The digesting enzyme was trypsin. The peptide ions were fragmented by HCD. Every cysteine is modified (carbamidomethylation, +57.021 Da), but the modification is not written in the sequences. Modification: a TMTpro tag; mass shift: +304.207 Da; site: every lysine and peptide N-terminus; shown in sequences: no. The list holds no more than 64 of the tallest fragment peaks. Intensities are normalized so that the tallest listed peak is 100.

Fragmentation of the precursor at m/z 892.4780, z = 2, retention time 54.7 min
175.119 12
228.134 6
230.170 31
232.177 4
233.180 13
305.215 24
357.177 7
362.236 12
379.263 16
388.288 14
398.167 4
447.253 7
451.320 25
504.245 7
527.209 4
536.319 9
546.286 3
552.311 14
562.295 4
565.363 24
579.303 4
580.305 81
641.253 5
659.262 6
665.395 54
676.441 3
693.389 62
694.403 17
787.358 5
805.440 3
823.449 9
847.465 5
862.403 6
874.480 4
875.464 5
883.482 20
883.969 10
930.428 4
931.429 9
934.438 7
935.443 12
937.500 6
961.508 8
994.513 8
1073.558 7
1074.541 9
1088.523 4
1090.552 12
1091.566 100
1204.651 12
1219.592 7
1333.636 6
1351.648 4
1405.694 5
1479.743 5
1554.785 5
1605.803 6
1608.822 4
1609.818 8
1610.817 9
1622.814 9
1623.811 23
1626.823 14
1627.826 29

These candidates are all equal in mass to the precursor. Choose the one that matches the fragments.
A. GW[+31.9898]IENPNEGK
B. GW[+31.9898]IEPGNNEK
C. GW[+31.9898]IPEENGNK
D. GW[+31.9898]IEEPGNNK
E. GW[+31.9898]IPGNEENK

It is E, GW[+31.9898]IPGNEENK. The number of matched b and y ions is 8 for A, 10 for B, 11 for C, 10 for D and 17 for E.

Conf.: 90%
Fragment annotation: intact tag (305.215); b1 (362.236); internal PGNE (398.167); y1 (451.320); internal PGNEE (527.209); y7^2+ (546.286); a2 (552.311); b2-18 (562.295); y2 (565.363); b2 (580.305); internal PGNEEN (641.253); a3 (665.395); b3 (693.389); y3 (694.403); y4-18 (805.440); y4 (823.449); b5 (847.465); prec-17^2+ (883.969); y5 (937.500); b6 (961.508); y6 (994.513); y7-18 (1073.558); y7-17 (1074.541); b7 (1090.552); y7 (1091.566); y8 (1204.651); b8 (1219.592); b9 (1333.636); y9-17 (1405.694)